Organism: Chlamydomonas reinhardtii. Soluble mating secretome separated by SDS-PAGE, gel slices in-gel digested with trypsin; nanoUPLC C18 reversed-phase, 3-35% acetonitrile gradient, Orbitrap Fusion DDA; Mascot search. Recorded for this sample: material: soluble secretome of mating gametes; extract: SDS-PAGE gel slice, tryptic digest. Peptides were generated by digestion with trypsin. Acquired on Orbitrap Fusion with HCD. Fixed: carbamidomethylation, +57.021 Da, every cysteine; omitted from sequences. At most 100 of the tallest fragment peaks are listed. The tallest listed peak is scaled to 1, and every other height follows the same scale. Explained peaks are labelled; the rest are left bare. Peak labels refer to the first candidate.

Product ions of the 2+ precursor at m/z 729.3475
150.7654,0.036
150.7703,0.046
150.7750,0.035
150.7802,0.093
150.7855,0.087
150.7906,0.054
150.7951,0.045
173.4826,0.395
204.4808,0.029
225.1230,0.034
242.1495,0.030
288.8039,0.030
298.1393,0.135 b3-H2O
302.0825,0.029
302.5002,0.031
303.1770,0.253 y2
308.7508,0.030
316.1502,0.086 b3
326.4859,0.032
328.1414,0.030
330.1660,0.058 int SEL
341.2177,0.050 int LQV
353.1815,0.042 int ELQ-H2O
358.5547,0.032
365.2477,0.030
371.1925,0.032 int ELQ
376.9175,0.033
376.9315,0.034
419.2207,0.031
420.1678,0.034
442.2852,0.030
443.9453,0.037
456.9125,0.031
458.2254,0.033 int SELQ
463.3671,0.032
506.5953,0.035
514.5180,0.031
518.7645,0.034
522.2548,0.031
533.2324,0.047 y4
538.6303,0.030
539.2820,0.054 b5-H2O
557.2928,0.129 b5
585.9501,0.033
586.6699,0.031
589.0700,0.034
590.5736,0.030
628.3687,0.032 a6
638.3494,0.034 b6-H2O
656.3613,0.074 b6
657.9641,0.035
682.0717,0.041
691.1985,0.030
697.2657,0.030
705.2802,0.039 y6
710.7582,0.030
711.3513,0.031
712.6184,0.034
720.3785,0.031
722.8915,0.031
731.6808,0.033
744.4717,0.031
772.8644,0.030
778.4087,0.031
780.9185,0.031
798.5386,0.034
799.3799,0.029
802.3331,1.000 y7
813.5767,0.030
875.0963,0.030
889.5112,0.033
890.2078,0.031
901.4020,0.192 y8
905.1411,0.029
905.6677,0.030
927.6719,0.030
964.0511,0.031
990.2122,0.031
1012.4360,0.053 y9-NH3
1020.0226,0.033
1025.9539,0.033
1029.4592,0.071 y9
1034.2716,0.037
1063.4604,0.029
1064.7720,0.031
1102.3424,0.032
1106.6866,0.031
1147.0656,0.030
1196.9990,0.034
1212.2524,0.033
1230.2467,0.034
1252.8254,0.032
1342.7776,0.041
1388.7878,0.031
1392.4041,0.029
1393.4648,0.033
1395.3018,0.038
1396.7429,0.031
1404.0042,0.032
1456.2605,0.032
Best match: VSELQVPGDDDQR
ID confidence: 0.99
Alternative assignments: none
Modifications: none
Precursor error: +0.7 ppm
Share of listed intensity explained: 44%
Backbone bonds with an ion: 7 of 12
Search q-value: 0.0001
Taxon: Chlamydomonas reinhardtii
Residues whose order the peaks leave open: V1-E3, G8-D9, Q12-R13